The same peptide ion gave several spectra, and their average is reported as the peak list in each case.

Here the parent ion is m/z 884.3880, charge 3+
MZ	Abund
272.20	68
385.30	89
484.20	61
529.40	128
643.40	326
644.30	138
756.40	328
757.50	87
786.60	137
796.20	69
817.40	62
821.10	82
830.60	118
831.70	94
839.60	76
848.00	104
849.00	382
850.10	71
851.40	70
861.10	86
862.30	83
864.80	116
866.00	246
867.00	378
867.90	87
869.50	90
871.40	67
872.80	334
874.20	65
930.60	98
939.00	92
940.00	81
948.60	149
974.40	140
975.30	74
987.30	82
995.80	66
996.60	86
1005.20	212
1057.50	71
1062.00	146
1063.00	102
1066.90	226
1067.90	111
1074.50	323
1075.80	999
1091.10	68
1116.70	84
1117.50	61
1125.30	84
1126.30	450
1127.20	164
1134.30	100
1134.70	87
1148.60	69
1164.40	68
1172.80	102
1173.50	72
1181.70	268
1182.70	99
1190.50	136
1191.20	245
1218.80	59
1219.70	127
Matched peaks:
y3	385.30
b5-H2O	484.20
y5	529.40
y6	643.40
y6+i	644.30
y7	756.40
y7+i	757.50
b15^2	796.20
b8	817.40
b16-H2O^2	830.60
b16^2	839.60
y16^2	861.10
y8-H2O	869.50
b18^2	948.60
y9	974.40
y9+i	975.30
b19^2	1005.20
b20^2	1062.00
y20^2	1075.80
y21^2	1126.30
b22^2	1134.30
y11	1148.60
b23-H2O^2 or y22-H2O^2	1181.70
b23^2 or y22^2	1190.50
Peptide call: VDGETPSMNHTSSC(+57.02)SSSMINGSLPR 99%
PTMs: carbamidomethylation on C14; Theoretical neutral mass: 2650.1421 Da; Matched intensity: 47%; Bonds covered: 11 of 24

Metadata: Sample source (organism): Rattus norvegicus. MS/MS fragmentation: CID. Fragments were measured at unit resolution, so match them within 0.5 m/z.